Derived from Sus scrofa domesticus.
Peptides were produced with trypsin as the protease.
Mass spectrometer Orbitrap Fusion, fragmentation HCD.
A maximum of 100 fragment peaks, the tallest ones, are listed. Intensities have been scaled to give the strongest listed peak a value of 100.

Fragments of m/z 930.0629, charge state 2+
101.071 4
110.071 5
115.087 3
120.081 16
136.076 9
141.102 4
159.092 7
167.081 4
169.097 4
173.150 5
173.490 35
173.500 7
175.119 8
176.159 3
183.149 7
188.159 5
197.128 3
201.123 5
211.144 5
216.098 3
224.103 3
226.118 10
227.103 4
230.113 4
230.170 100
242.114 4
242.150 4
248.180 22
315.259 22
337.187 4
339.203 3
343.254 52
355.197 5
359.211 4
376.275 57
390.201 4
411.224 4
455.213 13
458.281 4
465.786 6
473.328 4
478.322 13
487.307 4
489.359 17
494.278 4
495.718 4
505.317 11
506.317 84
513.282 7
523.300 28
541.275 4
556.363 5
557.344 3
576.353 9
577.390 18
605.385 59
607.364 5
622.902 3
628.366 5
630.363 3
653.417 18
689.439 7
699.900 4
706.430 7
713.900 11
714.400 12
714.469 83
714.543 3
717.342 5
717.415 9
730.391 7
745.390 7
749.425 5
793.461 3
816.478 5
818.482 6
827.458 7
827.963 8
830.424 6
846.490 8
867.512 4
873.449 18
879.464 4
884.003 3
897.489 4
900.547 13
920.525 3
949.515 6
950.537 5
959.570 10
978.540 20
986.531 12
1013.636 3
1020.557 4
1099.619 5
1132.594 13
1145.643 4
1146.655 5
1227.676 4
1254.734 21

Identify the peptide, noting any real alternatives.
(tmt)-LYVPGSLWPQIK(tmt), probability 99%

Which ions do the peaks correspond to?
376.275 -> y1 +K(tmt); 489.359 -> y2 +I; 714.469 -> y4 +PQ; 900.547 -> y5 +W; 1013.636 -> y6 +L; 1254.734 -> y9 +PGS; 343.254 -> b1 +(tmt)-L; 506.317 -> b2 +Y; 605.385 -> b3 +V; 846.490 -> b6 +PGS; 959.570 -> b7 +L; 1145.643 -> b8 +W; 315.259 -> a1; 478.322 -> a2; 577.390 -> a3; 197.128 -> internal-VP; 201.123 -> internal-SL; 224.103 -> internal-PGS-H2O; 226.118 -> internal-PQ; 242.114 -> internal-PGS; 242.150 -> internal-QI; 339.203 -> internal-PQI; 355.197 -> internal-PGSL; 541.275 -> internal-PGSLW; 101.071 -> imm(Q); 136.076 -> imm(Y); 159.092 -> imm(W); 230.170 -> cleaved tag; 1146.655 -> b8 iso1

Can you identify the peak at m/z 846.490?
m/z 846.490: b6, the first 6 residues (LYVPGS), charge 1+.

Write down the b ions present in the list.
b1, b2, b3, b6, b7 and b8.

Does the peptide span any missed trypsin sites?
None present.

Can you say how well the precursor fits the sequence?
Calc. m/z 930.0634, error -0.5 ppm.